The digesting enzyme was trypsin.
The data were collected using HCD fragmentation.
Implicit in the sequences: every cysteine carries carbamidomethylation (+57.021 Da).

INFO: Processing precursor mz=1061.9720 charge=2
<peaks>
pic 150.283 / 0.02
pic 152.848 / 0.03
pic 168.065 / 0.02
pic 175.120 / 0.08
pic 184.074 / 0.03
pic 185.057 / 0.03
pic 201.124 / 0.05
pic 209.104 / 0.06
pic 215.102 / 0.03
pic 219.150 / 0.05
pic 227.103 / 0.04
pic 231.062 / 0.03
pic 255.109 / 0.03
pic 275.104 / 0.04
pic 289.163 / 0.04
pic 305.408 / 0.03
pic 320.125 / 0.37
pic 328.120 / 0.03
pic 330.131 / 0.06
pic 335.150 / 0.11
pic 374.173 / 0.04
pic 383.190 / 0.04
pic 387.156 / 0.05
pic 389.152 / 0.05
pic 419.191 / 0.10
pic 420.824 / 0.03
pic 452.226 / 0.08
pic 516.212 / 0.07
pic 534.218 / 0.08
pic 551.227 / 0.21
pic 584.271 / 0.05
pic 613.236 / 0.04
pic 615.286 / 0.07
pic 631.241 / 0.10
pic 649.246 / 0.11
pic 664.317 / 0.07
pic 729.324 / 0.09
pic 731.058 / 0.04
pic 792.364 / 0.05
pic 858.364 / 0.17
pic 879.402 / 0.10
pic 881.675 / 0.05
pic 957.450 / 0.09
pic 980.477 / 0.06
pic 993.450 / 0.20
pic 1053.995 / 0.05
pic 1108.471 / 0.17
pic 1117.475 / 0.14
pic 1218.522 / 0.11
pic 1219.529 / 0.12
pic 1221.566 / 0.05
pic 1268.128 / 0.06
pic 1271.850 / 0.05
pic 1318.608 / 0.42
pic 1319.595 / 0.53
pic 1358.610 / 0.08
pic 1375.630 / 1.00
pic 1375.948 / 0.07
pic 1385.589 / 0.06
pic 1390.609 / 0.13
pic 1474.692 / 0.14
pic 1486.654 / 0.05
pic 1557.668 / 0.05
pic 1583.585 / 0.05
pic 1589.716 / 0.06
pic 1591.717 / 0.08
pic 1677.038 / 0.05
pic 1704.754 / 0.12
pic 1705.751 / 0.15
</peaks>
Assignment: DGFVDDVGPIDNSQISECR
Estimated probability: 0.99
Could also be: none found
Calculated mass: 2121.9273 Da | Neutral mass: 2121.929 Da
Annotated peaks: {"y1": 175.120, "int(IS)": 201.124, "int(VD)": 215.102, "int(DD)": 231.062, "b3": 320.125, "int(VDD)": 330.131, "y2": 335.150, "b4": 419.191, "b5-18": 516.212, "b5": 534.218, "y4": 551.227, "b6-18": 631.241, "b6": 649.246, "y5": 664.317, "y6": 792.364, "y7": 879.402, "y8": 993.450, "y9": 1108.471, "y10": 1221.566, "y11": 1318.608, "y12-17": 1358.610, "y12": 1375.630, "y13": 1474.692, "y14": 1589.716, "y15": 1704.754, "y15 isotope": 1705.751}